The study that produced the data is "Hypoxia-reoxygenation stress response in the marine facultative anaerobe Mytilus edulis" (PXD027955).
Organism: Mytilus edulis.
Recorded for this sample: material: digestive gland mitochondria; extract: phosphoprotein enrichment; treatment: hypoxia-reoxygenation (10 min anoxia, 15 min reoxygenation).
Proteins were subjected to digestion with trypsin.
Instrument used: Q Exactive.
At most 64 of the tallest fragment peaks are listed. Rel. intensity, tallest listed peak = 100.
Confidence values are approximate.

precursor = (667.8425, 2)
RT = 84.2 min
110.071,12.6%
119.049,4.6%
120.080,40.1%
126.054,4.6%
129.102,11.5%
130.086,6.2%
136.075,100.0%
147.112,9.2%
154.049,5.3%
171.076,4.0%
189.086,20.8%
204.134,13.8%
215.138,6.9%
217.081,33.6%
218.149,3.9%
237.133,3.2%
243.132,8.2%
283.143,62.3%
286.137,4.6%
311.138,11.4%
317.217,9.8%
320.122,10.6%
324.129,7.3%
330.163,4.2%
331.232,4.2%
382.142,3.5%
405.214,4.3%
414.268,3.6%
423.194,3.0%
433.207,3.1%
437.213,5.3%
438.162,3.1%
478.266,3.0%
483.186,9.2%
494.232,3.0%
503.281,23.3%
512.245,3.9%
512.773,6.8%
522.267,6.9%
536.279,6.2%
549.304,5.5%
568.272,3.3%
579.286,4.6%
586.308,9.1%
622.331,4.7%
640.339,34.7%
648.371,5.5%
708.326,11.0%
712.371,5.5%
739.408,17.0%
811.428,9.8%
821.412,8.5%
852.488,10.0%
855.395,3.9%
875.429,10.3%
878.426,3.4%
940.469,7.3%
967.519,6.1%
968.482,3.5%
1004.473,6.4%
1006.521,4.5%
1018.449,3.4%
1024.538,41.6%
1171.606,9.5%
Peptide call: YFGDIVHGELGK - firm
Mass error: +2.8 ppm | Intensity explained: 70% | Bond coverage: 10 of 11 | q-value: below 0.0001 | Precursor neutral mass: 1333.670 Da
Explained peaks:
imm(Y) 136.075
a2 283.143
y10 1024.538
imm(F) 120.080
y6 640.339
y5 503.281
y7 739.408
y2 204.134
imm(H) 110.071
y1-H2O 129.102
b2 311.138
internal-FGD 320.122
y8 852.488
y3 317.217
y11 1171.606
b4 483.186
y1 147.112
y11++ 586.308
internal-EL 243.132
internal-HGE 324.129
internal-EL-CO 215.138
y10++ 512.773
y1-NH3 130.086
y9 967.519
internal-HGEL 437.213
y6-H2O 622.331
internal-GDI 286.137
y10-H2O 1006.521
internal-VH 237.133
internal-FGDI 433.207
internal-VHGE 423.194